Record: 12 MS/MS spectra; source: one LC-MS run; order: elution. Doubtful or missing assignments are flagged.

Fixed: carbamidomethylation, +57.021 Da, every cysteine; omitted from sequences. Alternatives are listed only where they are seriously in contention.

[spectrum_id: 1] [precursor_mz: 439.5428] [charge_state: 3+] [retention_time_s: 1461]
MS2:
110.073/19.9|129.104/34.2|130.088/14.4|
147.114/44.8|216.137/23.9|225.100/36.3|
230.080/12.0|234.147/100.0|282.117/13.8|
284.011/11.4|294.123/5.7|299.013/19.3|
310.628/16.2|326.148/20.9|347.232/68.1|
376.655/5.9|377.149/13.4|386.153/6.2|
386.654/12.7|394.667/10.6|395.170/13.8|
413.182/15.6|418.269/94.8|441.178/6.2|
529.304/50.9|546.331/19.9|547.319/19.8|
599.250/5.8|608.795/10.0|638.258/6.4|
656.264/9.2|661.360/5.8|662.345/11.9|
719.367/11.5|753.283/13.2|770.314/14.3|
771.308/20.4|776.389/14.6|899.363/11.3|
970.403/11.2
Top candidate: TSHSQ(deam)GGDQALSK - 0.75 / TSHSQGGDQ(deam)ALSK - 0.20
Interpreted peaks under the best match: 147.11 = y1, 234.15 = y2, 347.23 = y3, 418.27 = y4, 546.33 = y5, 661.36 = y6, 326.15 = b3, 413.18 = b4, 599.25 = b6, 656.26 = b7, 771.31 = b8, 386.15 = b8++, 899.36 = b9, 970.40 = b10, 129.10 = y1-H2O, 130.09 = y1-NH3, 216.14 = y2-H2O, 529.30 = y5-NH3, 395.17 = b4-H2O, 638.26 = b7-H2O, 753.28 = b8-H2O, 377.15 = b8-H2O++, 441.18 = b9-H2O++, 225.10 = internal SH, 230.08 = internal GGD, 110.07 = imm. H

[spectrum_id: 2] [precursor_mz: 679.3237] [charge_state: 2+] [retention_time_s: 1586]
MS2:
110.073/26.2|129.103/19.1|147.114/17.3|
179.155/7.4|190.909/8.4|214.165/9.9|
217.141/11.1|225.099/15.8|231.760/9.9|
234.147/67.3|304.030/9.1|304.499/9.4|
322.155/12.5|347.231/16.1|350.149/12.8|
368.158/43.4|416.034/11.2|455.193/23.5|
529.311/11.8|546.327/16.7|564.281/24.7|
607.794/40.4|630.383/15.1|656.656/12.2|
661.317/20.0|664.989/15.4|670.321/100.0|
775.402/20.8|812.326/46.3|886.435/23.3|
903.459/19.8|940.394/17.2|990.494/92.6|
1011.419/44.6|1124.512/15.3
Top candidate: (ac)-TSHSQGGDQALSK - 0.99
Monoisotopic mass: 1356.6270 Da; Error: +4.3 ppm; Intensity explained: 83%; Bond coverage: 10 of 12
Interpreted peaks: 147.11 = y1, 234.15 = y2, 347.23 = y3, 546.33 = y5, 775.40 = y8, 903.46 = y9, 990.49 = y10, 564.28 = y11++, 607.79 = y12++, 368.16 = b3, 455.19 = b4, 812.33 = b8, 940.39 = b9, 1011.42 = b10, 1124.51 = b11, 129.10 = y1-H2O, 529.31 = y5-NH3, 886.44 = y9-NH3, 350.15 = b3-H2O, 670.32 = prec-H2O++, 225.10 = internal SH, 110.07 = imm. H

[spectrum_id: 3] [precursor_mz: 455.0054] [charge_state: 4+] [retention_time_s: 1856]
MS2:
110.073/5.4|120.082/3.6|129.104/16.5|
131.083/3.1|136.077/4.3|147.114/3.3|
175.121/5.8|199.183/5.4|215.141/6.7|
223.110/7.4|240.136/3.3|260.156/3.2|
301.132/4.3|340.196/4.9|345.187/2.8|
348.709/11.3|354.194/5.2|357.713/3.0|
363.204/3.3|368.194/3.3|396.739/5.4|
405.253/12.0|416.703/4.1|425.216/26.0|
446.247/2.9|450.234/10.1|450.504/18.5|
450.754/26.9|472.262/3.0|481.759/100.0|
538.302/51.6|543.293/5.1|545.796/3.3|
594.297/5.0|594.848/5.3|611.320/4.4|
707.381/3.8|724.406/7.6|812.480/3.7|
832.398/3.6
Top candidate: EKKENLLLNSERSTR - 0.99
Monoisotopic mass: 1815.9803 Da; Error: +6.7 ppm; Intensity explained: 67%; Bond coverage: 8 of 14
Interpreted peaks: 175.12 = y1, 363.20 = y3, 260.16 = y4++, 368.19 = y6++, 425.22 = y7++, 481.76 = y8++, 538.30 = y9++, 594.85 = y10++, 345.19 = y3-H2O, 832.40 = y7-NH3, 416.70 = y7-NH3++, 707.38 = y12-H2O++, 240.14 = b2-H2O, 611.32 = b5-H2O, 724.41 = b6-H2O, 450.50 = prec-H2O++++, 450.75 = prec-NH3++++

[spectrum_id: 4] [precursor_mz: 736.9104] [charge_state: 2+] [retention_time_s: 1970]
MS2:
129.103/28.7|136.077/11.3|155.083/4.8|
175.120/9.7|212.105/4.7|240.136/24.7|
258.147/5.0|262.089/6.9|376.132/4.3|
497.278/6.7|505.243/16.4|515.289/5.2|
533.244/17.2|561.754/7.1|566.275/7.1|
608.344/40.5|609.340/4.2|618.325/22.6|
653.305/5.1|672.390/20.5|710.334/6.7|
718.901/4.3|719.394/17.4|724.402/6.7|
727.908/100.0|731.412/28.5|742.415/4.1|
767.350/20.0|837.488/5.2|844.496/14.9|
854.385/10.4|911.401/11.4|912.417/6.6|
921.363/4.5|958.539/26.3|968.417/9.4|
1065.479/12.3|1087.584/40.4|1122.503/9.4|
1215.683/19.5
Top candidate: EKKENLLLNSER - 0.99
Monoisotopic mass: 1471.7995 Da; Error: +4.6 ppm; Intensity explained: 65%; Bond coverage: 9 of 11
Interpreted peaks: 175.12 = y1, 505.24 = y4, 618.33 = y5, 731.41 = y6, 844.50 = y7, 958.54 = y8, 1087.58 = y9, 1215.68 = y10, 608.34 = y10++, 672.39 = y11++, 258.15 = b2, 515.29 = b4, 742.42 = b6, 240.14 = b2-H2O, 497.28 = b4-H2O, 724.40 = b6-H2O, 837.49 = b7-H2O, 727.91 = prec-H2O++

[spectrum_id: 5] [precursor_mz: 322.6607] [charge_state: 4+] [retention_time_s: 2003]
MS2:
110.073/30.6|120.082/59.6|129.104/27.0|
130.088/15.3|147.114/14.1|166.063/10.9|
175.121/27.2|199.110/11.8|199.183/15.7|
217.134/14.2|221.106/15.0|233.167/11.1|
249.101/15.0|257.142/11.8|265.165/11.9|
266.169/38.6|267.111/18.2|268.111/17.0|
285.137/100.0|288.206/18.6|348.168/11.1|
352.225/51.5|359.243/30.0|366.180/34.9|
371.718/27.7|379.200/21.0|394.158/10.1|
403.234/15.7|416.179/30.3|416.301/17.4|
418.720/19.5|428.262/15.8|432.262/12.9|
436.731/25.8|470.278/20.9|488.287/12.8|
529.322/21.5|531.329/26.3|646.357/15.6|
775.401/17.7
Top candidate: FHMPEDVREK - 0.99
Monoisotopic mass: 1286.6078 Da; Error: +4.6 ppm; Intensity explained: 48%; Bond coverage: 7 of 9
Interpreted peaks: 147.11 = y1, 432.26 = y3, 531.33 = y4, 266.17 = y4++, 646.36 = y5, 775.40 = y6, 436.73 = y7++, 285.14 = b2, 416.18 = b3, 129.10 = y1-H2O, 130.09 = y1-NH3, 379.20 = y6-H2O++, 257.14 = a2, 110.07 = imm. H, 120.08 = imm. F

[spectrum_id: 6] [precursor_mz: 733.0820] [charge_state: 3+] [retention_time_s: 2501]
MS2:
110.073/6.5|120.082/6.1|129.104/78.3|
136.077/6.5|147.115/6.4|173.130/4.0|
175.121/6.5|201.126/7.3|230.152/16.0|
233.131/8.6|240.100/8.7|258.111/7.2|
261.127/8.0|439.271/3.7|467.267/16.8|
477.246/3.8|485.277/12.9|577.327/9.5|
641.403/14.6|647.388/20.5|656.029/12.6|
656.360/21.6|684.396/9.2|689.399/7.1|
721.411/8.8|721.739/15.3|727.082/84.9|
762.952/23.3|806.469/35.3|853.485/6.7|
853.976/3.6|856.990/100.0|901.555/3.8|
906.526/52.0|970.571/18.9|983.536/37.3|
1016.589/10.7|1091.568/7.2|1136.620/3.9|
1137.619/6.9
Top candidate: EQKVTSGWGPVKYLRPVPR - 0.90
Monoisotopic mass: 2196.2168 Da; Error: +3.4 ppm; Intensity explained: 58%; Bond coverage: 7 of 18
Interpreted peaks: 175.12 = y1, 641.40 = y11++, 762.95 = y13++, 806.47 = y14++, 856.99 = y15++, 906.53 = y16++, 970.57 = y17++, 647.39 = y17+++, 258.11 = b2, 485.28 = b4, 240.10 = b2-H2O, 467.27 = b4-H2O, 727.08 = prec-H2O+++, 173.13 = internal VT-CO, 201.13 = internal VT, 136.08 = imm. Y

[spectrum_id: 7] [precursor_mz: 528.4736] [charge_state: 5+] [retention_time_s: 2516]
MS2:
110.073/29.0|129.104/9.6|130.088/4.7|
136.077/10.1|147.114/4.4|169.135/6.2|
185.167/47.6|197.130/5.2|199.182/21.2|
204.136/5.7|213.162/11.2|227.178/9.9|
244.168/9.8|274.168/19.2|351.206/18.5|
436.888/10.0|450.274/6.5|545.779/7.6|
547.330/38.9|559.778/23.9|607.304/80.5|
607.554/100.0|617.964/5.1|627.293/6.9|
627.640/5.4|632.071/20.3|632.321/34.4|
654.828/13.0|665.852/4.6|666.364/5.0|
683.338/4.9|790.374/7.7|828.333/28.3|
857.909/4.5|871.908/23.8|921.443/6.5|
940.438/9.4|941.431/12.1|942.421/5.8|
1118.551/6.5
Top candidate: LVSAFRDKFEHPNSYYHPVFGK - 0.90
Monoisotopic mass: 2637.3128 Da; Error: +7.1 ppm; Intensity explained: 34%; Bond coverage: 7 of 21
Interpreted peaks: 147.11 = y1, 204.14 = y2, 351.21 = y3, 450.27 = y4, 547.33 = y5, 274.17 = y5++, 654.83 = y11++, 436.89 = y11+++, 213.16 = b2, 665.85 = b11++, 129.10 = y1-H2O, 130.09 = y1-NH3, 185.17 = a2, 110.07 = imm. H, 136.08 = imm. Y

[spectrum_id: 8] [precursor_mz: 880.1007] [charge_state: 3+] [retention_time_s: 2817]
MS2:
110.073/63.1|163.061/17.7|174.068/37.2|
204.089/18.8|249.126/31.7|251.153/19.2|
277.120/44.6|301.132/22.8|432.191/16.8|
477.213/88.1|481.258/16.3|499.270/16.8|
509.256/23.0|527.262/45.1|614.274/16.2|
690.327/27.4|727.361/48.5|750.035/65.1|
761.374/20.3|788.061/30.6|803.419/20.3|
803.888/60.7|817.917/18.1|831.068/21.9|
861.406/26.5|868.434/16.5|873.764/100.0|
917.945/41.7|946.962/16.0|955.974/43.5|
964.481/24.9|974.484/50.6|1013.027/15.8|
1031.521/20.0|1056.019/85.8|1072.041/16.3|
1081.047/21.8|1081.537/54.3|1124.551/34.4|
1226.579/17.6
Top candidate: EFIHYLLDSHRPVGM(ox)DIHWEK - 0.90
Monoisotopic mass: 2637.2798 Da; Error: +0.2 ppm; Intensity explained: 23%; Bond coverage: 5 of 20
Interpreted peaks: 788.06 = y19+++, 277.12 = b2, 527.26 = b4, 690.33 = b5, 803.42 = b6, 1031.52 = b8, 509.26 = b4-H2O, 249.13 = a2, 499.27 = a4, 110.07 = imm. H

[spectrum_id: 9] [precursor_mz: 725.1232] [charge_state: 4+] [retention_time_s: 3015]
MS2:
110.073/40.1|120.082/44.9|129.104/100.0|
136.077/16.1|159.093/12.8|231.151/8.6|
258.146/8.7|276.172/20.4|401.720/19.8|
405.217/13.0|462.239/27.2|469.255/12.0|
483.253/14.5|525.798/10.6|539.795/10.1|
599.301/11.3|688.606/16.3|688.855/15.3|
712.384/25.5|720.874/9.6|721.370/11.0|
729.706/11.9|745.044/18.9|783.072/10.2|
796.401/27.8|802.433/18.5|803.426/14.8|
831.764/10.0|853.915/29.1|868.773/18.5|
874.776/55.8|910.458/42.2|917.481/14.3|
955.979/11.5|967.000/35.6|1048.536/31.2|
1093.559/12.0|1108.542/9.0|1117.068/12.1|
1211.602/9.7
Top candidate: FKEFIHYLLDSHRPVGMDIHWEK - 0.99
Monoisotopic mass: 2896.4483 Da; Error: +5.3 ppm; Intensity explained: 85%; Bond coverage: 14 of 22
Interpreted peaks: 462.24 = y3, 599.30 = y4, 712.38 = y5, 1211.60 = y10, 796.40 = y13++, 853.92 = y14++, 910.46 = y15++, 967.00 = y16++, 1048.54 = y17++, 1117.07 = y18++, 745.04 = y18+++, 831.76 = y20+++, 917.48 = y22+++, 276.17 = b2, 405.22 = b3, 802.43 = b6, 401.72 = b6++, 483.25 = b7++, 539.80 = b8++, 1093.56 = b18++, 874.78 = b21+++, 129.10 = y1-H2O, 258.15 = y2-H2O, 1108.54 = y18-NH3++, 688.86 = b11-NH3++, 720.87 = prec-NH3++++, 110.07 = imm. H, 120.08 = imm. F, 136.08 = imm. Y, 159.09 = imm. W

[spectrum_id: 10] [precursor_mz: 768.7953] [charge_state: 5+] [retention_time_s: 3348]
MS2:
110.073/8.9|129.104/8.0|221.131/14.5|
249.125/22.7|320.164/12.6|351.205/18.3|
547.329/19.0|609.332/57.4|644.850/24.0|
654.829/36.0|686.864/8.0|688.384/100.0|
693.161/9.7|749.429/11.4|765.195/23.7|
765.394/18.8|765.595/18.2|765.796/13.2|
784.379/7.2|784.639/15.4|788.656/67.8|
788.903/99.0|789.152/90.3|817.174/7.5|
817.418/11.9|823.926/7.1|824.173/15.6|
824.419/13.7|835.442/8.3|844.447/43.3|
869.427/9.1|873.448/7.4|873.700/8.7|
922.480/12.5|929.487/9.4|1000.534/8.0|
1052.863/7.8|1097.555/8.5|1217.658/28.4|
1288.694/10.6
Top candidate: AVFVRDPMERLVSAFRDKFEHPNSYYHPVFGK isolated at M+1 - 0.60
Interpreted peaks: 351.21 = y3, 547.33 = y5, 1097.56 = y9, 654.83 = y11++, 688.38 = b6, 844.45 = b21+++, 129.10 = y1-H2O, 765.20 = prec-NH3^5, 110.07 = imm. H, 765.39 = prec-NH3^5 13C, 765.60 = prec-NH3^5 13C2, 765.80 = prec-NH3^5 13C3

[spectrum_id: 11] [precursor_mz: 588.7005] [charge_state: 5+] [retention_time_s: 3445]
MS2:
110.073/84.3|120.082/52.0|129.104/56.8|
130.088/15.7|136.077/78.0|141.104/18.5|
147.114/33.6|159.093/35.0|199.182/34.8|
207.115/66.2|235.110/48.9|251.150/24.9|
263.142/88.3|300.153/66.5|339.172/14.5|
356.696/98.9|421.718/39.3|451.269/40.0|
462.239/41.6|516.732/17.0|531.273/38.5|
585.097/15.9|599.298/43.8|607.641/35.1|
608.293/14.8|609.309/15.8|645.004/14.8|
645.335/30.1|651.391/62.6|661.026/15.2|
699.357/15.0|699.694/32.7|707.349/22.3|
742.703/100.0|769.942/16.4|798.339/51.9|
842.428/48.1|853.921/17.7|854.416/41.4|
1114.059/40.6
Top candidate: (ac)-FKEFIHYLLDSHRPVGMDIHWEK - 0.90
Monoisotopic mass: 2938.4589 Da; Error: +2.5 ppm; Intensity explained: 49%; Bond coverage: 8 of 22
Interpreted peaks: 147.11 = y1, 462.24 = y3, 599.30 = y4, 300.15 = y4++, 356.70 = y5++, 531.27 = y13+++, 853.92 = y14++, 645.00 = y16+++, 699.36 = y17+++, 129.10 = y1-H2O, 130.09 = y1-NH3, 585.10 = prec-H2O^5, 251.15 = internal IH, 110.07 = imm. H, 120.08 = imm. F, 136.08 = imm. Y, 159.09 = imm. W, 645.34 = y16+++ 13C, 699.69 = y17+++ 13C

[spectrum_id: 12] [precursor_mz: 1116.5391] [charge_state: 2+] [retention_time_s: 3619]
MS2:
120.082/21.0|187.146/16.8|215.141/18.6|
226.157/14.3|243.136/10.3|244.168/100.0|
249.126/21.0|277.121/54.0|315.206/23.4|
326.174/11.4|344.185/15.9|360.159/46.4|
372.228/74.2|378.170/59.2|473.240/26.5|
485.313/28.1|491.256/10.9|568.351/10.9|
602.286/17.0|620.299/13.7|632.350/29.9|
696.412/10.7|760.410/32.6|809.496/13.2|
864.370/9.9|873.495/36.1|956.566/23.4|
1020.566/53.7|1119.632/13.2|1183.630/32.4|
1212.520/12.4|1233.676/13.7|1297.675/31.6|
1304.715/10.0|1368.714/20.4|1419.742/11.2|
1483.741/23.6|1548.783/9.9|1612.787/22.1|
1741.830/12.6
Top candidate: FETLEEDANYFLQM(ox)IGAPK - 0.99
Monoisotopic mass: 2231.0456 Da; Error: +8.1 ppm; Intensity explained: 100%; Bond coverage: 16 of 18
Interpreted peaks: 244.17 = y2, 315.21 = y3, 372.23 = y4, 485.31 = y5, 632.35 = y6, 760.41 = y7, 873.50 = y8, 1020.57 = y9, 1183.63 = y10, 1297.68 = y11, 1368.71 = y12, 1483.74 = y13, 1612.79 = y14, 1741.83 = y15, 277.12 = b2, 378.17 = b3, 491.26 = b4, 620.30 = b5, 864.37 = b7, 1212.52 = b10, 226.16 = y2-H2O, 568.35 = y6-CH4SO, 696.41 = y7-CH4SO, 809.50 = y8-CH4SO, 956.57 = y9-CH4SO, 1119.63 = y10-CH4SO, 1233.68 = y11-CH4SO, 1304.72 = y12-CH4SO, 1419.74 = y13-CH4SO, 1548.78 = y14-CH4SO, 360.16 = b3-H2O, 473.24 = b4-H2O, 602.29 = b5-H2O, 249.13 = a2, 187.15 = internal TL-CO, 215.14 = internal TL, 243.14 = internal LE, 326.17 = internal ETL-H2O, 344.19 = internal ETL, 120.08 = imm. F

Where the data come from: The sample was sourced from Homo sapiens. Enzyme: trypsin. Peptide fragmentation: HCD.